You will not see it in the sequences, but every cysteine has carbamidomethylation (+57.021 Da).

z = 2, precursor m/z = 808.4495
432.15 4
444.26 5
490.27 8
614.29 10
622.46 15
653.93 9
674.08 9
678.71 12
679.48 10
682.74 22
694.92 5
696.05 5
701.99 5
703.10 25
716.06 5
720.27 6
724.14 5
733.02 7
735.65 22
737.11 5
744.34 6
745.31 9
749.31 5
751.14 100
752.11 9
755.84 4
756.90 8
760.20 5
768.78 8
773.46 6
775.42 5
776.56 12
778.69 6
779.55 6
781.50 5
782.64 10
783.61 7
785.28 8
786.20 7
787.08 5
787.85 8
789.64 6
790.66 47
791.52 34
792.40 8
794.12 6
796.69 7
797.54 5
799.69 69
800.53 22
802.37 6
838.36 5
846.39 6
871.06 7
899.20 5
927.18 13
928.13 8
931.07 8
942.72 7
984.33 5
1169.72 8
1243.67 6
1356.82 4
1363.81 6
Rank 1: DHGHNLQTVQLLIK, 99%
Formula: C71H118N22O21; Calculated mass: 1614.8842 Da; Mass error: +0.2 ppm; Cleavages seen: 9 of 13; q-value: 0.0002; Protein: Spectrin beta chain (SPTBN1, F6UM00); Protein's organism: Equus caballus
Peak annotations:
432.15 4 ?
444.26 5 ?
490.27 8 ?
614.29 10 y_5
622.46 15 b_11^2+
653.93 9 y_11^2+
674.08 9 b_6
678.71 12 b_12^2+
679.48 10 ?
682.74 22 y_12^2+
694.92 5 ?
696.05 5 ?
701.99 5 ?
703.10 25 ?
716.06 5 ?
720.27 6 ?
724.14 5 ?
733.02 7 ?
735.65 22 ?
737.11 5 ?
744.34 6 ?
745.31 9 ?
749.31 5 ?
751.14 100 y_13^2+
752.11 9 ?
755.84 4 ?
756.90 8 ?
760.20 5 ?
768.78 8 ?
773.46 6 ?
775.42 5 ?
776.56 12 ?
778.69 6 ?
779.55 6 ?
781.50 5 ?
782.64 10 ?
783.61 7 ?
785.28 8 b_7-NH3
786.20 7 ?
787.08 5 ?
787.85 8 ?
789.64 6 ?
790.66 47 ?
791.52 34 ?
792.40 8 ?
794.12 6 ?
796.69 7 ?
797.54 5 ?
799.69 69 precursor-H2O^2+
800.53 22 ?
802.37 6 b_7
838.36 5 ?
846.39 6 ?
871.06 7 ?
899.20 5 ?
927.18 13 ?
928.13 8 ?
931.07 8 ?
942.72 7 ?
984.33 5 b_9-H2O
1169.72 8 y_10
1243.67 6 b_11
1356.82 4 ?
1363.81 6 y_12

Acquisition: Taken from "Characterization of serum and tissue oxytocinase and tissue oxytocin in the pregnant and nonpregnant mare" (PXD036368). Source organism: Equus caballus. Peptides were produced with trypsin as the protease. The spectra were recorded on Orbitrap Fusion. Fragments were measured at unit resolution, so match them within 0.5 m/z.